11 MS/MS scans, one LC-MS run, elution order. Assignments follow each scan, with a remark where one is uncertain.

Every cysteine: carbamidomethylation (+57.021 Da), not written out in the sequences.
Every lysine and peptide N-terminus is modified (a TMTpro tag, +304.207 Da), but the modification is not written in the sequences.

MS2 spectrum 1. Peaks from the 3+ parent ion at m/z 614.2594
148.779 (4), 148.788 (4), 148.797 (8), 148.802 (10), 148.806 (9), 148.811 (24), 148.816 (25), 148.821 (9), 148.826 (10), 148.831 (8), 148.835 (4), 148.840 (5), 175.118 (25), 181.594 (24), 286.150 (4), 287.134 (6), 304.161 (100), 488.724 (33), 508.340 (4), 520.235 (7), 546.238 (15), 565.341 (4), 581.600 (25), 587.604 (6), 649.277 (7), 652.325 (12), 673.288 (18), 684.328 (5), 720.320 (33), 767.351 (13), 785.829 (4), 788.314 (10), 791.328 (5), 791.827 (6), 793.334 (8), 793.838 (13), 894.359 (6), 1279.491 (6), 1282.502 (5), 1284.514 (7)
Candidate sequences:
- YS(ph)DDGNRETDER	firm
Modified residues: phosphorylation on S2 | Taxon: Mus musculus
Peak labels: y1 (175.118), y2-H2O (286.150), y2-NH3 (287.134), y2 (304.161), y8 2+ (488.724), y4 (520.235), y9 2+ (546.238), prec-H3PO4 3+ (581.600), y5 (649.277), b3-H3PO4 (652.325), b10-H3PO4 2+ (720.320), b4-H3PO4 (767.351)

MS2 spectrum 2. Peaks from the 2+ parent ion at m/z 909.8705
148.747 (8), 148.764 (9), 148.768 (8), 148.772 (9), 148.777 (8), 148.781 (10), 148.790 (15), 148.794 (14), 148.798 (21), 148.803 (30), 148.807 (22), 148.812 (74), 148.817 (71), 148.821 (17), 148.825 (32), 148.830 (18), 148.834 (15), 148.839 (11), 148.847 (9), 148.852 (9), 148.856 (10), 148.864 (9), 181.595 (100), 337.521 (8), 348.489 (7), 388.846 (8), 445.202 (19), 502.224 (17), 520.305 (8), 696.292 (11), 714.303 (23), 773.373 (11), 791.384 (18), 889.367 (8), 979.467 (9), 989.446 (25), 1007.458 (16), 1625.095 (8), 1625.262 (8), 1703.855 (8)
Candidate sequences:
- SQSS(ph)DSEPDGPGGQS	tentative
- SQS(ph)SDSEPDGPGGQS	speculative
- SQSSDS(ph)EPDGPGGQS	speculative
Taxon: Mus musculus
Peak labels for the leading candidate: y5 (445.202), y6 (502.224), b2 (520.305), y8-H2O (696.292), y8 (714.303), b5-H3PO4 (791.384), b5 (889.367), b7-H3PO4 (1007.458)

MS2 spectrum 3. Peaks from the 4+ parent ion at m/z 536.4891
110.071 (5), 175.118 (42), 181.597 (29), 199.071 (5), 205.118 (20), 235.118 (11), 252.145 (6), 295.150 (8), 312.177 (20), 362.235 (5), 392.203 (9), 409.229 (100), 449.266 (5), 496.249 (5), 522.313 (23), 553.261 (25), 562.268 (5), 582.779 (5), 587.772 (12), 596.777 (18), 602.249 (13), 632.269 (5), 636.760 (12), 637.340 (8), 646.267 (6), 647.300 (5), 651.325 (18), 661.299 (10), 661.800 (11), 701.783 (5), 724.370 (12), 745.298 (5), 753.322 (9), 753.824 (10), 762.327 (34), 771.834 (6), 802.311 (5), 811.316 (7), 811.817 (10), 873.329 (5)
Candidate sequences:
- GSSDGRGS(ph)DSESDLPHR	fair
- GSSDGRGSDS(ph)ESDLPHR	speculative
- GSS(ph)DGRGSDSESDLPHR	speculative
Taxon: Mus musculus
Peak labels for the leading candidate: H immonium (110.071), y1 (175.118), y3 2+ (205.118), internal PH (235.118), y2-NH3 (295.150), y2 (312.177), b1 (362.235), y3-NH3 (392.203), y3 (409.229), b2 (449.266), y4 (522.313), b9-H3PO4 2+ (553.261), b10-H3PO4 2+ (596.777), b9 2+ (602.249), b10-H2O 2+ (636.760), y5 (637.340), b4 (651.325), b11-H3PO4 2+ (661.299), b11-H3PO4 2+ iso1 (661.800), y6 (724.370), b13-H3PO4 2+ (762.327), b13-H2O 2+ (802.311), b13 2+ (811.316), b13 2+ iso1 (811.817)

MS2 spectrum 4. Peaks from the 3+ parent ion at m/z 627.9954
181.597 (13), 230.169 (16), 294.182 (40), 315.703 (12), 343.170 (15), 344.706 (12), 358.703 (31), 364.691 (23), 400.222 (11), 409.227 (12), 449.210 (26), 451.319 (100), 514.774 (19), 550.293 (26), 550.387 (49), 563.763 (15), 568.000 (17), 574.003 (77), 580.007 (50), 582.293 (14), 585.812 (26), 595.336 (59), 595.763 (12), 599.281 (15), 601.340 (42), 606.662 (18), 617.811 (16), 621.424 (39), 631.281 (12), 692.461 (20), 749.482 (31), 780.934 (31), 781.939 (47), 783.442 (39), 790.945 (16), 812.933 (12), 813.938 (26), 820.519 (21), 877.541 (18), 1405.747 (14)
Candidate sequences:
- RGS(ph)ETM(ox)AGAAVK	firm
Modified residues: phosphorylation on S3 and oxidation on M6 | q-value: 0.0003 | Taxon: Mus musculus
Peak labels: b3-H3PO4 2+ (294.182), b3 2+ (343.170), b4-H3PO4 2+ (358.703), b5-H3PO4 2+ (409.227), b5-H2O 2+ (449.210), y1 (451.319), y2 (550.387), b9-H3PO4 2+ (582.293), prec-H3PO4 3+ (595.336), b8 2+ (595.763), prec-CH4SO 3+ (606.662), b10-H3PO4 2+ (617.811), y3 (621.424), b9 2+ (631.281), y4 (692.461), y5 (749.482), y6 (820.519)

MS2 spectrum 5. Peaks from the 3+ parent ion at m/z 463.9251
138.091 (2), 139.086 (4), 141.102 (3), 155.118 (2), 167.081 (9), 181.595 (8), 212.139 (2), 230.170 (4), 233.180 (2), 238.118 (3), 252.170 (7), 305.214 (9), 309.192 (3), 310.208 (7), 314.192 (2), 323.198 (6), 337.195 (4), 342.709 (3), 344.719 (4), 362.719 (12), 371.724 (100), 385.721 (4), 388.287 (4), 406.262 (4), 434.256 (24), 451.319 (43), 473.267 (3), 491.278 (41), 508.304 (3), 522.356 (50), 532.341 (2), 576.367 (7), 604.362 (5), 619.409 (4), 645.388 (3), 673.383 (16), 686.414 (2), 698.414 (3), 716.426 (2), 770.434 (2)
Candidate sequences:
- EGLS(ph)PAK	firm
Modified residues: phosphorylation on S4 | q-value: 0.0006
Peak labels: tag ion (305.214), y3 2+ (310.208), y4-H3PO4 2+ (344.719), a1 (406.262), b1 (434.256), y1 (451.319), b2-H2O (473.267), b2 (491.278), y2 (522.356), a3 (576.367), b3 (604.362), y3 (619.409), b4-H3PO4 (673.383), b5-H3PO4 (770.434)

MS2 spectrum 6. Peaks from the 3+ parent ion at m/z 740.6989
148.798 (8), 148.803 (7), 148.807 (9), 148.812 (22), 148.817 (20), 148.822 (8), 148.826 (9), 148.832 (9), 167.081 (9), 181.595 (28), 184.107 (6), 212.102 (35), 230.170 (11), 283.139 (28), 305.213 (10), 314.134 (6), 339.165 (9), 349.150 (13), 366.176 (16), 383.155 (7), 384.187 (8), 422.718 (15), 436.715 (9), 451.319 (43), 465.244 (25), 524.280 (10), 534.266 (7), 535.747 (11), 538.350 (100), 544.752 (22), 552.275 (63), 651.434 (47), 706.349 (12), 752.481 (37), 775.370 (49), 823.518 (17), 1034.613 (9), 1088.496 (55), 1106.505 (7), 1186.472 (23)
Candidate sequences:
- CSPGS(ph)PTDPNATLSK	firm
Modified residues: phosphorylation on S5 | Taxon: Mus musculus
Peak labels: internal PN-CO (184.107), internal PN (212.102), internal PNA (283.139), tag ion (305.213), internal PTD (314.134), internal PNAT (384.187), y1 (451.319), b1 (465.244), a2 (524.280), b2-H2O (534.266), y2 (538.350), b2 (552.275), y3 (651.434), b4 (706.349), y4 (752.481), b5-H3PO4 (775.370), y5 (823.518), y7 (1034.613), b8-H3PO4 (1088.496), b8 (1186.472)

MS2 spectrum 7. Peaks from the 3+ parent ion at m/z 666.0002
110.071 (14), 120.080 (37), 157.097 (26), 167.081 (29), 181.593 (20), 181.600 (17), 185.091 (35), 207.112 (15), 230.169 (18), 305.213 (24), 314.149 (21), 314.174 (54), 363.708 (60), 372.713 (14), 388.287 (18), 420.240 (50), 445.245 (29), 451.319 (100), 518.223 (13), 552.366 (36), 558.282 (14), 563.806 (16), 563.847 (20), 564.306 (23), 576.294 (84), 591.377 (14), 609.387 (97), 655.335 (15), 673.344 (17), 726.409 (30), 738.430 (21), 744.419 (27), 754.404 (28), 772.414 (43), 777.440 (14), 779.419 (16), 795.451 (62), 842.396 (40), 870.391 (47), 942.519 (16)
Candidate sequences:
- DSS(ph)PVPSFGEGTK	good
- DS(ph)SPVPSFGEGTK	speculative
Modified residues: phosphorylation on S3 | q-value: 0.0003 | Taxon: Mus musculus
Peak labels for the leading candidate: F immonium (120.080), internal PS-CO (157.097), internal PS-H2O (167.081), internal PS (185.091), tag ion (305.213), b1 (420.240), y1 (451.319), internal PSFGE (518.223), y2 (552.366), y8 2+ (563.806), y8 2+ iso1 (564.306), b3-H3PO4 (576.294), y3-H2O (591.377), y3 (609.387), b4-H3PO4 (673.344), y4 (738.430), b5-H3PO4 (772.414), y5-H2O (777.440), y5 (795.451), a5 (842.396), b5 (870.391), y6 (942.519)

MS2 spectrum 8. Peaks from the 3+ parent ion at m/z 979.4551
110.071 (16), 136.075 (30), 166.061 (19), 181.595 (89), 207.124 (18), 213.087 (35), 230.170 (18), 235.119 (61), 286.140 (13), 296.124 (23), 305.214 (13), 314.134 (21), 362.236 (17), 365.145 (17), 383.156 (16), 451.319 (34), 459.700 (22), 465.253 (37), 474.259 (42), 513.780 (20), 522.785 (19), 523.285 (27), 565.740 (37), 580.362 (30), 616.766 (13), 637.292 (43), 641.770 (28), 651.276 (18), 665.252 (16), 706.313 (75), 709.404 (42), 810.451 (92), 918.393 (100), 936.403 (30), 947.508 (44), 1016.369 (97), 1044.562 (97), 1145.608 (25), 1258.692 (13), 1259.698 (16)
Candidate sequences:
- GCDS(ph)PDPDTSYVLTPHTEEK	firm
Modified residues: phosphorylation on S4 | Taxon: Mus musculus
Peak labels: H immonium (110.071), Y immonium (136.075), internal PH-CO (207.124), internal PD (213.087), internal PH (235.119), internal PDT-H2O (296.124), tag ion (305.214), internal PDT (314.134), b1 (362.236), y1 (451.319), y5-H2O 2+ (465.253), y5 2+ (474.259), y6-H2O 2+ (513.780), y6 2+ (522.785), y2 (580.362), b3 (637.292), b4-H3PO4 (706.313), y3 (709.404), y4 (810.451), b6-H3PO4 (918.393), y5 (947.508), b6 (1016.369), y6 (1044.562), y7 (1145.608), y8 (1258.692), y8 iso1 (1259.698)

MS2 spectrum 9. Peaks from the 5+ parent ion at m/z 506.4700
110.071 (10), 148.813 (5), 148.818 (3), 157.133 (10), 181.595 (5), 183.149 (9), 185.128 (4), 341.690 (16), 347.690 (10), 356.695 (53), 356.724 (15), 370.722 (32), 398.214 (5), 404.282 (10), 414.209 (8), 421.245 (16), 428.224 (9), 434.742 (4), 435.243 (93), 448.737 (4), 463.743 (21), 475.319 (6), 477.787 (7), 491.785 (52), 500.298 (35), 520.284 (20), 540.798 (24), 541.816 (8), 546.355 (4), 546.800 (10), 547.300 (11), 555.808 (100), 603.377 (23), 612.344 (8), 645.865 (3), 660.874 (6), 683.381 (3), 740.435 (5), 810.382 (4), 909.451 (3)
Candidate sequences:
- VAAGHELQPLAIVDQRPS(ph)SR	tentative
- VAAGHELQPLAIVDQRPSS(ph)R	tentative
Taxon: Mus musculus
Peak labels for the leading candidate: H immonium (110.071), internal LA-CO (157.133), internal LA (185.128), y6-H3PO4 2+ (356.695), b5 2+ (370.722), b1 (404.282), y7-H3PO4 2+ (414.209), y4-H3PO4 (428.224), b6 2+ (435.243), y8-H3PO4 2+ (463.743), b2 (475.319), b7 2+ (491.785), y9-H3PO4 2+ (520.284), b3 (546.355), b8-NH3 2+ (547.300), b8 2+ (555.808), b4 (603.377), y11-H3PO4 2+ (612.344), b5 (740.435)

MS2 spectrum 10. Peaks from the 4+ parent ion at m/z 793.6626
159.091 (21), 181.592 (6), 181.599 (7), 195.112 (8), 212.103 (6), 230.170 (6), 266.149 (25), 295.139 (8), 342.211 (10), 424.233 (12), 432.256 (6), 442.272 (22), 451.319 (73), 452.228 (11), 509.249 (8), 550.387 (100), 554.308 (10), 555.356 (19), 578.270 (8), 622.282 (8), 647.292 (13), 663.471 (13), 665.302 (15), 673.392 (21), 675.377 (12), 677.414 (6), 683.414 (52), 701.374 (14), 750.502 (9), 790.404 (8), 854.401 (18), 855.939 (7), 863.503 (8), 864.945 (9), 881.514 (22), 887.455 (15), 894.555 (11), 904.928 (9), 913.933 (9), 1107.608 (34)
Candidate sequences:
- HLQPTPEPQS(ph)PTEPPAWGSSIVK	firm
Modified residues: phosphorylation on S10 | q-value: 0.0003 | Taxon: Mus musculus
Peak labels: W immonium (159.091), internal PP (195.112), internal PPA (266.149), b3 2+ (342.211), b5-H2O 2+ (432.256), b1 (442.272), y1 (451.319), internal PPAW (452.228), internal PPAWG (509.249), y2 (550.387), b7 2+ (554.308), b2 (555.356), y3 (663.471), y10 2+ (673.392), b3 (683.414), b10-H3PO4 2+ (701.374), y4 (750.502), b5-H2O (863.503), b13-H3PO4 2+ (864.945), b5 (881.514), y6 (894.555), b13-H2O 2+ (904.928), b13 2+ (913.933), b7 (1107.608)

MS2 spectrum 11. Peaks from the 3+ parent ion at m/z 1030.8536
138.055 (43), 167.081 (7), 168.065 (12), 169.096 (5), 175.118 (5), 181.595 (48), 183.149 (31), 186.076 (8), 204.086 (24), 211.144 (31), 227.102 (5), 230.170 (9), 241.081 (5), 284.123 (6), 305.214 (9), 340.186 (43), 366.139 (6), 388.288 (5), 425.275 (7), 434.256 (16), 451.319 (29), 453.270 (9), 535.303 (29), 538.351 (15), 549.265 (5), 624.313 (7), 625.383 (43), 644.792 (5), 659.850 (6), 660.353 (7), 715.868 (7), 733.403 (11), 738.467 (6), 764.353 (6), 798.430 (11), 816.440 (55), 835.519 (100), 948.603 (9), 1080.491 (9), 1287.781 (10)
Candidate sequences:
- ETPTT(ph)PS(ph)PEGVTAAPLEIPISSK	good
- ETPTT(ph)PSPEGVT(ph)AAPLEIPISSK	speculative
Modified residues: phosphorylation on T5 and phosphorylation on S7 | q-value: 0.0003 | Taxon: Mus musculus
Peak labels for the leading candidate: internal AP (169.096), internal PL-CO (183.149), internal PL (211.144), internal PE (227.102), internal PEG (284.123), tag ion (305.214), internal PLE (340.186), b1 (434.256), y1 (451.319), internal PLEI (453.270), b2 (535.303), y2 (538.351), y3 (625.383), b4 (733.403), y4 (738.467), b5-H3PO4 (816.440), y5 (835.519), y6 (948.603), b7-H3PO4 (1080.491), y9 (1287.781)

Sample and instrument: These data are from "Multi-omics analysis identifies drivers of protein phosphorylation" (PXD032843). The sample under study is from Mus musculus. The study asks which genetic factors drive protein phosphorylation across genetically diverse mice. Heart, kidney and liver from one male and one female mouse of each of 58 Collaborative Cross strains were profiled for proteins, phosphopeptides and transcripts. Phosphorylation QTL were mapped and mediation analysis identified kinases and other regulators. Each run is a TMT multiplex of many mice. Sample conditions: strain: Collaborative Cross strains (mixed in multiplex); material: heart; treatment: fasted 6 hours; extract: Fe-NTA phosphopeptide enrichment; multiplexed samples: male and female mice of 58 Collaborative Cross strains plus pooled reference. Proteins were cut into peptides with trypsin. Fragmentation | HCD.